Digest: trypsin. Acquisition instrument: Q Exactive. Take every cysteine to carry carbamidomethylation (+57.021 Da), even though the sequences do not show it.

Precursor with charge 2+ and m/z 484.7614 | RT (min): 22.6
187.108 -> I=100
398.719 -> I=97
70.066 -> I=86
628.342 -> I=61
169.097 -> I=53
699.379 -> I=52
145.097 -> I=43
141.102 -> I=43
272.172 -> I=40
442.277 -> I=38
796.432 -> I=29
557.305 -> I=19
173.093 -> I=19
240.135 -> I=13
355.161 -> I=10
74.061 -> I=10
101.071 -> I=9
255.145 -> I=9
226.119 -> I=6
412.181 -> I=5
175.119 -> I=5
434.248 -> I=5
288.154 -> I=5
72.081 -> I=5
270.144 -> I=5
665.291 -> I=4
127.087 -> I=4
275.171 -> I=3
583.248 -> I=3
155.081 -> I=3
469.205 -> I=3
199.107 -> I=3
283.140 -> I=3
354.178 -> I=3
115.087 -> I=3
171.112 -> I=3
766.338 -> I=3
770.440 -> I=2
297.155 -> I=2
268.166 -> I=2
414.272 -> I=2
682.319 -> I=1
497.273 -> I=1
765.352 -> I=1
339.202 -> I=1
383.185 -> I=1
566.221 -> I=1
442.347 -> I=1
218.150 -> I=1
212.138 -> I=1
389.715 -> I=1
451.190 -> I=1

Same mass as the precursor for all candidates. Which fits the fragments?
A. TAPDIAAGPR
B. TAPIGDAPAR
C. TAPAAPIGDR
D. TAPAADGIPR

D. Totals of matched b and y ions: 7 for A, 6 for B, 8 for C and 10 for D.

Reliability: 0.99
Marked peaks:
| m/z | ion |
|---|---|
| 70.066 | imm P |
| 74.061 | a1 |
| 141.102 | int(AP-28) |
| 145.097 | a2 |
| 155.081 | b2-18 |
| 169.097 | int(AP) |
| 171.112 | int(GI) |
| 173.093 | b2 |
| 175.119 | y1 |
| 240.135 | int(APA) |
| 255.145 | y2-17 |
| 268.166 | int(GIP) |
| 270.144 | b3 |
| 272.172 | y2 |
| 355.161 | int(PAAD) |
| 389.715 | y8-18(2+) |
| 398.719 | y8(2+) |
| 412.181 | int(PAADG) |
| 442.277 | y4 |
| 557.305 | y5 |
| 628.342 | y6 |
| 699.379 | y7 |
| 796.432 | y8 |
Apparently also in the isolation window: GPQADNVTPA/2 at m/z 485.24, with y2 187.108, b3 283.140, y3 288.154, b4 354.178, b5 469.205, b6 583.248, b7 682.319